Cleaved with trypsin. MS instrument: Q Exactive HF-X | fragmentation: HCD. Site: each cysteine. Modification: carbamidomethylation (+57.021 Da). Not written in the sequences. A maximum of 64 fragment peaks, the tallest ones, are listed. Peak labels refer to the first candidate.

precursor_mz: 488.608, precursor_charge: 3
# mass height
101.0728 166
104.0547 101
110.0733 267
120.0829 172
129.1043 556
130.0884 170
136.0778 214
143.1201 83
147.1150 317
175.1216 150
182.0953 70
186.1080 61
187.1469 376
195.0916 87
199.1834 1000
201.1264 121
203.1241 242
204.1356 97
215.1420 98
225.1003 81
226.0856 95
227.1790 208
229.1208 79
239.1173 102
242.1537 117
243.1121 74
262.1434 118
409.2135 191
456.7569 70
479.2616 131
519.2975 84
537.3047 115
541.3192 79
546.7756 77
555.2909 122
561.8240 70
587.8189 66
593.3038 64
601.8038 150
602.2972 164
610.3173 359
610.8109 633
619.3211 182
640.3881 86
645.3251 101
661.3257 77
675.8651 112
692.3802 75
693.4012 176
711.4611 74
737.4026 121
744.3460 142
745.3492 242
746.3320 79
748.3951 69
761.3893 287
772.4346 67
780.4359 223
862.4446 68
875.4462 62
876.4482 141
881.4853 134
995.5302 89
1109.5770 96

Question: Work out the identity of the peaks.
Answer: 147.1150 -> y1+, 262.1434 -> y2+, 409.2135 -> y3+, 693.4012 -> y6+, 780.4359 -> y7+, 881.4853 -> y8+, 995.5302 -> y9+, 1109.5770 -> y10+, 555.2909 -> y10++, 619.3211 -> y11++, 675.8651 -> y12++, 227.1790 -> b2+, 129.1043 -> y1-H2O+, 130.0884 -> y1-NH3+, 519.2975 -> y4-H2O+, 546.7756 -> y10-NH3++, 610.3173 -> y11-H2O++, 610.8109 -> y11-NH3++, 199.1834 -> a2+, 242.1537 -> int(IQ), 243.1121 -> int(QN), 101.0728 -> Imm-Q, 120.0829 -> Imm-F

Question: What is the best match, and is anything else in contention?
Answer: IIQNNTSGVKFDK
ID confidence: 0.99

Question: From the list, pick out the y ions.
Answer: y1, y2, y3, y6, y7, y8, y9, y10, y11 and y12.

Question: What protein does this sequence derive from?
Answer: Potassium-transporting ATPase KdpC subunit (kdpC, A0A1D2KLK2, Brochothrix thermosphacta), residues 157 to 169.

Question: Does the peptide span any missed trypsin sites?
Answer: Number missed: 1, directly after K10.

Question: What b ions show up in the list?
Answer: b2.